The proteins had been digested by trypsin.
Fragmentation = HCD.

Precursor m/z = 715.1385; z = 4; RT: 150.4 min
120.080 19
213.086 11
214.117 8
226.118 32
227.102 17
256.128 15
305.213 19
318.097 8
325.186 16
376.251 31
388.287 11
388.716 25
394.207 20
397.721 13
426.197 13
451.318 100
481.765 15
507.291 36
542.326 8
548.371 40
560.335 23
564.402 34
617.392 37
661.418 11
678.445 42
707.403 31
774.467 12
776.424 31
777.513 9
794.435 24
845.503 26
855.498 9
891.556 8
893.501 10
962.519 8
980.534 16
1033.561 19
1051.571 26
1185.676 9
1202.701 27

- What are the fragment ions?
  y1 (451.318), y2 (564.402), y3 (678.445), y4 (777.513), y5 (891.556), y8 (1202.701), b1 (376.251), b3 (560.335), b4 (707.403), b5 (794.435), b6 (893.501), b7 (980.534), b8 (1051.571), y3-NH3 (661.418), y8-NH3 (1185.676), b3-H2O (542.326), b5-H2O (776.424), b7-H2O (962.519), b8-H2O (1033.561), internal PD (213.086), internal VN (214.117), internal PQ (226.118), internal SAP (256.128), internal PQV (325.186), internal PDVN (426.197), imm. F (120.080), tag ion (305.213)

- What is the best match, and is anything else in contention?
  1. (+304.21)-APSFSVSAPQVS(+79.97)IPDVNVNLK(+304.21): 0.95

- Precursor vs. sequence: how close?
  Theoretical m/z 715.1394; mass error -1.2 ppm.

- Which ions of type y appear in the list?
  y1, y2, y3, y4, y5 and y8.

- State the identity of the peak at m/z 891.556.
  The peak at m/z 891.556 is assigned to y5, which represents the last 5 residues (NVNLK), charge 1+.